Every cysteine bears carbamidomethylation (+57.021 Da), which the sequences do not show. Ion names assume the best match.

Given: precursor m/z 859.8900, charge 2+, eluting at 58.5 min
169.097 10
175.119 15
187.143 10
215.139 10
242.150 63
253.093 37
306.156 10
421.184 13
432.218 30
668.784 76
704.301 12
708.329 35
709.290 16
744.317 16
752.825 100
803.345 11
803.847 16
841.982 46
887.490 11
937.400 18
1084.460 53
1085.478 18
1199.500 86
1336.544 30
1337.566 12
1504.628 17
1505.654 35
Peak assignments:
  175.119 y1 +R
  432.218 y4 +AGE
  708.329 y6 +FE
  937.400 y8 +ND
  1084.460 y9 +F
  1199.500 y10 +D
  1336.544 y11 +H
  668.784 y11^2
  704.301 y12^2 +A
  1504.628 y13 +P
  752.825 y13^2
  803.345 y14^2 +T
  215.139 b2 +IT
  744.317 y13-NH3^2
  187.143 a2
  169.097 internal PA
  253.093 internal HD
  306.156 internal PAH
  421.184 internal PAHD
  803.847 y14^2 13C
Call: ITPAHDFNDFEAGER (prob. 0.90)
PTMs: none | Formula: C75H107N21O26 | Monoisotopic mass: 1717.7696 Da | Error: -2.4 ppm | Explained intensity: 75% | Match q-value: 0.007

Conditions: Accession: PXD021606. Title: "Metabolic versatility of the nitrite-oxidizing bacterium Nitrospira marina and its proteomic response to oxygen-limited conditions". Biological source: Nitrospira marina Nb-295. Filtered fixed cells lysed in SDS buffer; tube-gel trypsin digestion with reduction/alkylation; nanoLC C18 160 min gradient on Q Exactive Orbitrap, data-dependent top 15 MS/MS, m/z 380-1580. Sample conditions: strain: Nb-295; material: cells. Proteolysis: trypsin. The mass spectrometer used for acquisition was Q Exactive.